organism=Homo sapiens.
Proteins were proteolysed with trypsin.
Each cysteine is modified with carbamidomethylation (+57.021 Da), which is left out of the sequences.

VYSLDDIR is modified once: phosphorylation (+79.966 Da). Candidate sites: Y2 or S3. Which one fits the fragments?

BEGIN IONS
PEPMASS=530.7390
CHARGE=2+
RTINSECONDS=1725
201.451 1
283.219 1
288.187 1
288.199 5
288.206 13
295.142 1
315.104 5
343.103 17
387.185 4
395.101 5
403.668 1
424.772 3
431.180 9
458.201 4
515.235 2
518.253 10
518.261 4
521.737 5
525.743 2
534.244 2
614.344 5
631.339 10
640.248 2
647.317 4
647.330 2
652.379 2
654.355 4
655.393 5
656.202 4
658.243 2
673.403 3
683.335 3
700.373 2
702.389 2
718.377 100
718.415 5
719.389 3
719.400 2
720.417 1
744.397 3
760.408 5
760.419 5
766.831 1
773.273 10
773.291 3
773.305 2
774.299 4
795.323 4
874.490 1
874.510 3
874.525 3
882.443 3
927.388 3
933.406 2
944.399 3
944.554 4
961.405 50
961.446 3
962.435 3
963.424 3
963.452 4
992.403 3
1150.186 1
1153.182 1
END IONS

The evidence from b2 at 343.103 and y6 at 718.377 fits Y2 and not S3. Y2 is the site: VY[Phospho]SLDDIR.

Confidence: almost certain
Fragment matches: 288.206 = y2 | 315.104 = a2 | 343.103 = b2 | 518.253 = y4 | 521.737 = precursor-H2O++ | 631.339 = y5 | 640.248 = b5-H2O | 658.243 = b5 | 700.373 = y6-H2O | 718.377 = y6 | 773.273 = b6 | 961.405 = y7